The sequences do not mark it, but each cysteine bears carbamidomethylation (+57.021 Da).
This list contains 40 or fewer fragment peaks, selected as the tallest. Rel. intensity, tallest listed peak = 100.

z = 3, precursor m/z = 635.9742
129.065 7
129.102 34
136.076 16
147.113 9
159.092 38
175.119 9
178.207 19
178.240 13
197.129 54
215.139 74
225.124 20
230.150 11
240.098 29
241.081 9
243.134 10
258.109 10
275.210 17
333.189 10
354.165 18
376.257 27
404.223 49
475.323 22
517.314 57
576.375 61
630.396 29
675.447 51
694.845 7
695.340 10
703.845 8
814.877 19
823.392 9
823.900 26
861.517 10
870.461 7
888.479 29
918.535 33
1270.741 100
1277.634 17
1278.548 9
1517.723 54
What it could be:
1. ELEQEDDEGWVTVTKK: 99%
Formula: C82H128N20O32
Mass error: +0.2 ppm
Intensity explained: 56%
Organism: Trichoplusia ni
Neutral mass: 1904.901 Da
Stretches of unproven order: E1-L2, E3-Q4, D6-E8
Annotated peaks: 129.102 -> y_1-H2O | 147.113 -> y_1 | 159.092 -> imm W | 215.139 -> a_2 | 225.124 -> b_2-H2O | 230.150 -> int TK | 240.098 -> int EQ-H2O | 243.134 -> b_2 | 258.109 -> int EQ | 275.210 -> y_2 | 354.165 -> b_3-H2O | 376.257 -> y_3 | 475.323 -> y_4 | 576.375 -> y_5 | 675.447 -> y_6 | 694.845 -> y_12-H2O²⁺ | 695.340 -> y_12-NH3²⁺ | 703.845 -> y_12²⁺ | 823.392 -> y_14-H2O²⁺ | 861.517 -> y_7 | 918.535 -> y_8 | 1277.634 -> y_11 | 1517.723 -> y_13-NH3

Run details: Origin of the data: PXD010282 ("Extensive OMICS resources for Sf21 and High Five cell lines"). Organisms in this study: Spodoptera frugiperda and Trichoplusia ni. Recorded for this sample: strain: High Five; material: cells; extract: tryptic peptides, high pH reversed-phase prefractionated; method: MaxQuant Andromeda peak list, HCD FTMS. Protein digestion was performed with trypsin. These are deconvoluted peaks, so an ion of higher charge, the precursor included, can appear at its 1+ m/z.